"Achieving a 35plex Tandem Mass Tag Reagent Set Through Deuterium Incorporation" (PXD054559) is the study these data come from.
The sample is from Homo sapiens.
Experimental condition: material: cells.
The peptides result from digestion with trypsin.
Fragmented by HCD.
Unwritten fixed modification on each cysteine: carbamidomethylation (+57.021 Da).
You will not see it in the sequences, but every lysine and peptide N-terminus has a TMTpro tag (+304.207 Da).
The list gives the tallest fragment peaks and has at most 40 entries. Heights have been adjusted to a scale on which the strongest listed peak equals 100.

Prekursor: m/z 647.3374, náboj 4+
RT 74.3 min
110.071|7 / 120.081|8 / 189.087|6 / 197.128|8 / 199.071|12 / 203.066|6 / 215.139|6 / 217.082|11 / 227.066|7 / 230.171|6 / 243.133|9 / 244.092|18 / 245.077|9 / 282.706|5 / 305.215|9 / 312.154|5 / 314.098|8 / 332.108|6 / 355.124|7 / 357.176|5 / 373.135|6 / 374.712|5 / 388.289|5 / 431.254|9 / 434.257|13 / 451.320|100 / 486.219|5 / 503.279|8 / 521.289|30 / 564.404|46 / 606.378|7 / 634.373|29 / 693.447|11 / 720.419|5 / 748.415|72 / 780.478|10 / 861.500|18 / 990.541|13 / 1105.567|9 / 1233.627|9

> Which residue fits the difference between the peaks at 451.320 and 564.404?
Gap: 113.084 | Match: leucine or isoleucine (L/I) | Residue mass: 113.084

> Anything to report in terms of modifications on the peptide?
No modification to report.

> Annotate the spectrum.
451.320 is y1; 564.404 is y2; 282.706 is y2²⁺; 693.447 is y3; 780.478 is y4; 434.257 is b1; 521.289 is b2; 634.373 is b3; 748.415 is b4; 861.500 is b5; 990.541 is b6; 1105.567 is b7; 1233.627 is b8; 503.279 is b2-H2O; 606.378 is a3; 720.419 is a4; 189.087 is internal-ES-CO; 199.071 is internal-ES-H2O; 203.066 is internal-SD; 215.139 is internal-LE-CO; 217.082 is internal-ES; 227.066 is internal-ED-H2O; 243.133 is internal-LE; 244.092 is internal-DQ; 245.077 is internal-ED; 314.098 is internal-ESD-H2O; 332.108 is internal-ESD; 355.124 is internal-EDQ-H2O; 357.176 is internal-NLE; 373.135 is internal-EDQ; 486.219 is internal-LEDQ; 305.215 is whole tag

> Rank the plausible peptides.
ESLNLEDQIESDESELK [high, 99%]

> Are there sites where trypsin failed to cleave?
None.

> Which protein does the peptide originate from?
Kinetochore protein Nuf2 (NUF2, Q9BZD4), residues 316 to 332.

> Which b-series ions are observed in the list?
b1, b2, b3, b4, b5, b6, b7 and b8.

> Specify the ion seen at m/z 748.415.
The ion observed at m/z 748.415 is b4. It represents the first 4 residues (ESLN), charge 1+.